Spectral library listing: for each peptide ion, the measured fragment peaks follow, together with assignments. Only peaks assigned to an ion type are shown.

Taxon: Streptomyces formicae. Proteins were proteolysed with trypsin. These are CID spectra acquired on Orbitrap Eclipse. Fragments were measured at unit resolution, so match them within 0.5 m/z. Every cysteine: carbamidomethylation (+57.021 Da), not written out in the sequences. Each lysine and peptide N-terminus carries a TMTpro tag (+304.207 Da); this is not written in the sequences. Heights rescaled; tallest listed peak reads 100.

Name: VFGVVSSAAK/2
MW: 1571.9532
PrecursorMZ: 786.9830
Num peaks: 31
376.35 13 a1
404.26 43 b1
451.27 31 y1
452.19 2 y1 13C
522.37 28 y2
551.36 26 b2
593.45 14 y3
608.31 13 b3
680.42 20 y4
707.46 52 b4
708.36 2 b4 13C
767.45 48 y5
768.32 4 y5 13C
777.89 22 p-H2O++
806.57 38 b5
807.47 3 b5 13C
866.50 46 y6
875.60 5 b6-H2O
893.46 14 b6
962.59 12 b7-H2O
965.52 10 y7
980.53 10 b7
1022.63 32 y8
1033.50 12 b8-H2O
1051.56 22 b8
1052.68 3 b8 13C
1122.63 29 b9
1123.46 4 b9 13C
1151.57 4 y9-H2O
1169.71 100 y9
1170.68 13 y9 13C
Estimated confidence: 99%

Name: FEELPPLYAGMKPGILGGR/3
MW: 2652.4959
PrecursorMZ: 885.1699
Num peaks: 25
402.25 8 y4
452.33 10 b1
515.33 6 y5
581.28 10 b2
645.37 16 y10++
669.42 71 y7
670.33 14 y7 13C
681.11 6 y11++
710.35 36 b3
805.34 11 b4-H2O
823.52 100 b4
867.65 77 y14++
916.48 87 y15++
973.00 17 y16++
993.02 23 b12++
1102.09 35 y18++
1126.89 7 b15++
1212.17 12 b17++
1240.64 16 b18++
1289.71 23 y10
1290.74 14 y10 13C
1360.80 12 y11
1523.79 8 y12
1524.70 6 y12 13C
1830.96 5 y15
Estimated confidence: 99%

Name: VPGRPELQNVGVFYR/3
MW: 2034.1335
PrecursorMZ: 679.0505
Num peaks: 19
376.25 10 a1
404.35 40 b1
405.33 8 b1 13C
468.27 9 y3-NH3
492.24 13 y8++
527.25 55 b7++
548.41 29 y9++
641.55 12 y5
661.30 30 y11++
714.39 6 b4
726.83 14 b11++
775.91 18 b12++
816.90 66 y14++
849.52 22 b13++
931.47 34 b14++
940.52 100 b6
1053.54 7 b7
1095.54 7 y9
1321.81 6 y11
Estimated confidence: 99%